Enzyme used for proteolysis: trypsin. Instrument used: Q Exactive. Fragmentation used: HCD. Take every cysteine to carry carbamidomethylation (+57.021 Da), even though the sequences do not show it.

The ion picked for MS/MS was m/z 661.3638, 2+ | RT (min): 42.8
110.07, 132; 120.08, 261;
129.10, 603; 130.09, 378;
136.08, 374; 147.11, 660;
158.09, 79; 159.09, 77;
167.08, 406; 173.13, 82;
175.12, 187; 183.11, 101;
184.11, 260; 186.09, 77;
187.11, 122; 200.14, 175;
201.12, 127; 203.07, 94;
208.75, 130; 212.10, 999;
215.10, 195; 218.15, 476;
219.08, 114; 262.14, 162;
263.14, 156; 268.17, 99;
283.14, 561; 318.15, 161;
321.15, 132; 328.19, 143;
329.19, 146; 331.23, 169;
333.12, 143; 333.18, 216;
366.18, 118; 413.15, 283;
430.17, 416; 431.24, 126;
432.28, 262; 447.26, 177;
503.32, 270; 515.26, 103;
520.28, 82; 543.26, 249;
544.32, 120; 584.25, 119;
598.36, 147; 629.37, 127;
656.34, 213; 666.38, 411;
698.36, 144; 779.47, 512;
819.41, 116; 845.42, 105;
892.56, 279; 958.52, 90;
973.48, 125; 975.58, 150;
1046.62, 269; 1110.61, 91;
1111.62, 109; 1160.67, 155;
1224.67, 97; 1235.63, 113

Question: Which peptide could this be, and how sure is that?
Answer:
#1 PNAM[Oxidation]ILYATLAK	0.99

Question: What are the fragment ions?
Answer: y1-H2O 129.10 | y1-NH3 130.09 | imm. Y 136.08 | y1 147.11 | int. NA-CO 158.09 | a2 184.11 | int. NA 186.09 | y2-H2O 200.14 | y2-NH3 201.12 | b2 212.10 | y2 218.15 | int. AM[Oxidation] 219.08 | b3 283.14 | y3 331.23 | int. NAM[Oxidation] 333.12 | b4-CH4SO 366.18 | b4-NH3 413.15 | b4 430.17 | y4 432.28 | y5 503.32 | b5 543.26 | b6 656.34 | y6 666.38 | y7 779.47 | b7 819.41 | y8 892.56 | b9-H2O 973.48 | y9-CH4SO 975.58 | y10-CH4SO 1046.62 | y10 1110.61 | b11-CH4SO 1111.62 | y11-CH4SO 1160.67 | y11 1224.67